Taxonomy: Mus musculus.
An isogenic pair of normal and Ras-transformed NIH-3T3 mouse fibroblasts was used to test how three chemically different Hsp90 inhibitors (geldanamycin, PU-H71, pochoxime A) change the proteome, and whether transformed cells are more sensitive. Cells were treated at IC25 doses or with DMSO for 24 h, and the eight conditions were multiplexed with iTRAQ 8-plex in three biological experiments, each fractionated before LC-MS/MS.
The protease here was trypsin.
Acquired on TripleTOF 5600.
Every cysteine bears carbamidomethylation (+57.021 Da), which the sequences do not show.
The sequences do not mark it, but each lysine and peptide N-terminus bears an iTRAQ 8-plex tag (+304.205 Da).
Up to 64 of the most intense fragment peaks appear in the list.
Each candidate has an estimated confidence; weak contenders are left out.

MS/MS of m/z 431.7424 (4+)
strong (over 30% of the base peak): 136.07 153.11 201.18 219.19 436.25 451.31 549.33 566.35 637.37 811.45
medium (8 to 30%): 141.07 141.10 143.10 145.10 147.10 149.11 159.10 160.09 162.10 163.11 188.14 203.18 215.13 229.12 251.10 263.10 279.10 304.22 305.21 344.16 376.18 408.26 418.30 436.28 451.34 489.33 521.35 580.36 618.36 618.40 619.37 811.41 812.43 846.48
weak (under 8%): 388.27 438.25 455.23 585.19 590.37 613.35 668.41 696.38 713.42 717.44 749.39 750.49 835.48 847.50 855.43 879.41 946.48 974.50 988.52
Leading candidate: MLFDYLADK (0.99)
Molecular formula: C66[13C]14H126N16[15N]2O21S | Matched intensity: 41% | Bonds covered: 7 of 8 | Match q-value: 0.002
Fragment ions: 436.25 (b1), 136.07 (immonium Y), 451.31 (y1), 549.33 (b2), 566.35 (y2), 811.45 (b4), 637.37 (y3), 408.26 (a1), 305.21 (cleaved tag), 376.18 (internal-LFD), 619.37 (y3-H2O), 521.35 (a2), 668.41 (a3), 974.50 (b5)